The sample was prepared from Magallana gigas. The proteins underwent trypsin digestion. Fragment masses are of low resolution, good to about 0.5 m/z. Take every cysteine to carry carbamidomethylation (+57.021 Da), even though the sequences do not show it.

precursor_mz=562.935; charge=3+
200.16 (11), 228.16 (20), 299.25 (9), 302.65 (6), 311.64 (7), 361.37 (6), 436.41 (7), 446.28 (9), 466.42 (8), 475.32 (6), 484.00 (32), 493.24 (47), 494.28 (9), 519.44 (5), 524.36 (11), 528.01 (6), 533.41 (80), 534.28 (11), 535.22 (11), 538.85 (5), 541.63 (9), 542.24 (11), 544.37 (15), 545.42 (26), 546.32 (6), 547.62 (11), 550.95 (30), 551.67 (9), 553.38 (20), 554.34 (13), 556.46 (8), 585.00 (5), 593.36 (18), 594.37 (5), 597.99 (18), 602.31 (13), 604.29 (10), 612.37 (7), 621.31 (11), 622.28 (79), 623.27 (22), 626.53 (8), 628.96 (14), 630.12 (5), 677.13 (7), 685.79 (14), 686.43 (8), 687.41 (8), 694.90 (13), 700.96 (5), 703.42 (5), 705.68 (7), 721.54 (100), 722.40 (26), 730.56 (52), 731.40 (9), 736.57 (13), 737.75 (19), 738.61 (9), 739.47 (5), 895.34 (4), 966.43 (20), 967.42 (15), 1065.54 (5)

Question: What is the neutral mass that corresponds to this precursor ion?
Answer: The m/z less the proton mass (1.00728), all multiplied by 3, is 1685.783 Da.

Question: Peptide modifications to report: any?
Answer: The answer is no.

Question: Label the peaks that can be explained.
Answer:
493.24	y4
622.28	y5 +E
311.64	y5(2+)
361.37	y6(2+) +V
547.62	y10(2+)
621.31	y11(2+) +F
694.90	y12(2+) +F
730.56	y13(2+) +A
228.16	b2 +NI
299.25	b3 +A
446.28	b4 +F
593.36	b5 +F
895.34	b8 +STN
966.43	b9 +A
484.00	b9(2+)
1065.54	b10 +V
533.41	b10(2+)
597.99	b11(2+) +E
626.53	b12(2+) +G
604.29	y5-H2O
703.42	y6-H2O
538.85	y10-H2O(2+)
612.37	y11-H2O(2+)
685.79	y12-H2O(2+)
524.36	b10-H2O(2+)
200.16	a2
721.54	y6 or y13-H2O(2+)
494.28	y4 13C
594.37	b5 13C
623.27	y5 13C
967.42	b9 13C

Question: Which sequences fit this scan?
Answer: NIAFFSTNAVEGTCR 99%

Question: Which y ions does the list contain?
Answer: y4, y5, y6, y10, y11, y12 and y13.

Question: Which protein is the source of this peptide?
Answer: Sodium/potassium-transporting ATPase subunit alpha (CGI_10005591, K1R0L4), residues 285 to 299; number of other genes with the same peptide: 1.

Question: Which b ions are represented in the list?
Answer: b2, b3, b4, b5, b8, b9, b10, b11 and b12.